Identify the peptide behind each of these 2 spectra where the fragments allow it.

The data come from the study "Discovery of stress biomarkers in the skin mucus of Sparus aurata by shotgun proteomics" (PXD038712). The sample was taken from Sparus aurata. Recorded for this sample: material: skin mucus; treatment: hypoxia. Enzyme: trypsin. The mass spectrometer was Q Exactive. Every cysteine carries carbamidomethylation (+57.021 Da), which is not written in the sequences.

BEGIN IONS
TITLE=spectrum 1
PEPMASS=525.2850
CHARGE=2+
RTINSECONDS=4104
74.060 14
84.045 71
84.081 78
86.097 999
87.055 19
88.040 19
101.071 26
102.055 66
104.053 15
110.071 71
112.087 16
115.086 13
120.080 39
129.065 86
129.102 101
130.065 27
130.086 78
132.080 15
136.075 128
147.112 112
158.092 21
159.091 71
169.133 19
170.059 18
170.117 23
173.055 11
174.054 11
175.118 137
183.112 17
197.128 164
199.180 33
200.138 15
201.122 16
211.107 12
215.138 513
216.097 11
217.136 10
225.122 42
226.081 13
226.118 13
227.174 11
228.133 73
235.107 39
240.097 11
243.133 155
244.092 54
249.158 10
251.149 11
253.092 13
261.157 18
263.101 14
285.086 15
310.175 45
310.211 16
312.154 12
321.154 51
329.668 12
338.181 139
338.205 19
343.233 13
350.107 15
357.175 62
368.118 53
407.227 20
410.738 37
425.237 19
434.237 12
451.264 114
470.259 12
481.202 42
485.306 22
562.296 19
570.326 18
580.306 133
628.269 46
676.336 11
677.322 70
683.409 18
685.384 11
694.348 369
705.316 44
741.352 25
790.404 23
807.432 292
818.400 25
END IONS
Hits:
* EIINELYR (0.50)
* EIINEIYR (0.50)
Peak labels, assuming the first: [(84.045, "Imm-E-H2O"), (86.097, "Imm-L/I"), (87.055, "Imm-N"), (102.055, "a1"), (112.087, "Imm-R-NH3"), (136.075, "Imm-Y"), (158.092, "y1-NH3"), (175.118, "y1"), (199.180, "int(II-CO)"), (200.138, "int(IN-CO)"), (215.138, "a2"), (216.097, "int(NE-CO)"), (225.122, "b2-H2O"), (226.081, "int(NE-H2O)"), (227.174, "int(II)"), (228.133, "int(IN)"), (243.133, "b2"), (244.092, "int(NE)"), (321.154, "y2-NH3"), (338.181, "y2"), (338.205, "b3-H2O"), (357.175, "int(INE)"), (434.237, "y3-NH3"), (451.264, "y3"), (470.259, "b4"), (562.296, "y4-H2O"), (580.306, "y4"), (676.336, "y5-H2O"), (677.322, "y5-NH3"), (694.348, "y5"), (790.404, "y6-NH3"), (807.432, "y6")]

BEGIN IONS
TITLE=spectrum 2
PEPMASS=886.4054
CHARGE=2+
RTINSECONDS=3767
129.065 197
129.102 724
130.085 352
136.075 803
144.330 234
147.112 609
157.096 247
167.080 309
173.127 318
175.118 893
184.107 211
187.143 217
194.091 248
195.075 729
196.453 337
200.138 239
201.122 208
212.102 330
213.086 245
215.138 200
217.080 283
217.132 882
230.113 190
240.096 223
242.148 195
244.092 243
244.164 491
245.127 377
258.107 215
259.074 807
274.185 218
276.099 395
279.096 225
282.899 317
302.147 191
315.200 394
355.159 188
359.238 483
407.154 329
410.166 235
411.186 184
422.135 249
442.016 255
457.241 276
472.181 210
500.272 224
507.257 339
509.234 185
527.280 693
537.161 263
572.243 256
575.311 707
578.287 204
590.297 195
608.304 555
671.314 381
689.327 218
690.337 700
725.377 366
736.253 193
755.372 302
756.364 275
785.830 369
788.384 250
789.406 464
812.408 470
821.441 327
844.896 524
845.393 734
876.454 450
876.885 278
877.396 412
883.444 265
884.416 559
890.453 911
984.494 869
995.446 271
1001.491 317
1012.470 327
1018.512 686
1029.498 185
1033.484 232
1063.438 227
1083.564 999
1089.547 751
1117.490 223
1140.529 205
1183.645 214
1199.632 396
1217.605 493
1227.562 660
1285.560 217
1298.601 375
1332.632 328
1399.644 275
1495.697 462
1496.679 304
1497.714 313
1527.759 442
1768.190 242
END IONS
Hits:
* VGTDTASQQEFTSCLK (0.90)
Elemental formula: C73H118N20O29S
Matched intensity: 17%
Protein: Peroxisomal biogenesis factor 19 (PEX19, A0A671WBX6)
Peak labels: [(129.102, "a2"), (130.085, "y1-NH3"), (147.112, "y1"), (157.096, "b2"), (355.159, "b4-H2O"), (507.257, "y4"), (590.297, "y5-H2O"), (608.304, "y5"), (755.372, "y6"), (877.396, "parent-H2O++"), (884.416, "y7"), (995.446, "y8-NH3"), (1012.470, "y8"), (1140.529, "y9"), (1227.562, "y10"), (1298.601, "y11"), (1399.644, "y12")]
Likely interfering peptide: QM[Oxidation]YDQAQTVDTDALR, charge 2, m/z 885.90; its peaks: y1 175.118, b2 276.099, y3 359.238, y5 575.311, y6 690.337, y7 789.406, y8 890.453, y9 1018.512, y10 1089.547, y11 1217.605, y12 1332.632, y13 1495.697